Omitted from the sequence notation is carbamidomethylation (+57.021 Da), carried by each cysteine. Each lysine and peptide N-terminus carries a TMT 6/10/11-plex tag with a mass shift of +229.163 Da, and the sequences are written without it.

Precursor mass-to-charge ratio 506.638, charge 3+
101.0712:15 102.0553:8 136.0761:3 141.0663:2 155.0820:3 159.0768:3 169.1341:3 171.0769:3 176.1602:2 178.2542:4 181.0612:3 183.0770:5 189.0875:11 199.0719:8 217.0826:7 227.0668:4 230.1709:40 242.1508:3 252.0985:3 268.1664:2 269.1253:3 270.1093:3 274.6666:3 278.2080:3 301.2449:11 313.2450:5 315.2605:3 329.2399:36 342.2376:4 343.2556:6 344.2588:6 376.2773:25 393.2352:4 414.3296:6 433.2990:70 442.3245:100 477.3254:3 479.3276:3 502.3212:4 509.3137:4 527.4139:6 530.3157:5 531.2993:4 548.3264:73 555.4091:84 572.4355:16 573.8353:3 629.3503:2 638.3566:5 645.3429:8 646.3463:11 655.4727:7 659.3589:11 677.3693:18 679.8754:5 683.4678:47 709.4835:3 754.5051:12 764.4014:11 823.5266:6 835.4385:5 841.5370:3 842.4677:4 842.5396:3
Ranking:
1. VLLQASEN[Deamidated]GK, probability 0.99
PTMs: deamidation on N8
Formula: C61[13C]8H118N14[15N]2O21
Calculated monoisotopic mass: 1516.8867 Da
Matched intensity: 82%
Cleavages seen: 9 of 9
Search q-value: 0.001
From protein: D-lactate dehydrogenase (cytochrome) (Dhaf_3228, B8G1J4)
Location: 818-827
Precursor neutral mass: 1516.892 Da
Stretches of unproven order: none
Peak assignments:
immonium Q: 101.0712
immonium E: 102.0553
AS-H2O internal: 141.0663
AS internal: 159.0768
SE-CO internal: 189.0875
SE-H2O internal: 199.0719
SE internal: 217.0826
cleaved tag: 230.1709
LQ internal: 242.1508
y3^2: 274.6666
a1: 301.2449
b1: 329.2399
y1: 376.2773
a2: 414.3296
y2: 433.2990
b2: 442.3245
a3: 527.4139
y3-H2O: 530.3157
y3-NH3: 531.2993
y3: 548.3264
b3: 555.4091
a4: 655.4727
y4-H2O: 659.3589
y4: 677.3693
b4: 683.4678
b5: 754.5051
y5: 764.4014
b6-H2O: 823.5266
y6: 835.4385
b6: 841.5370
b6 isotope: 842.5396

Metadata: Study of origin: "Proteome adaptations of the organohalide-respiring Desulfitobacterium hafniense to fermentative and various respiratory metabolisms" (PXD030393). Sample: Desulfitobacterium hafniense DCB-2. Recorded for this sample: strain: DCB-2; material: cells; extract: OFF-Gel peptide fraction; fraction: 01. The protease used was trypsin. Acquisition details: instrument Orbitrap Fusion Lumos, fragmentation HCD.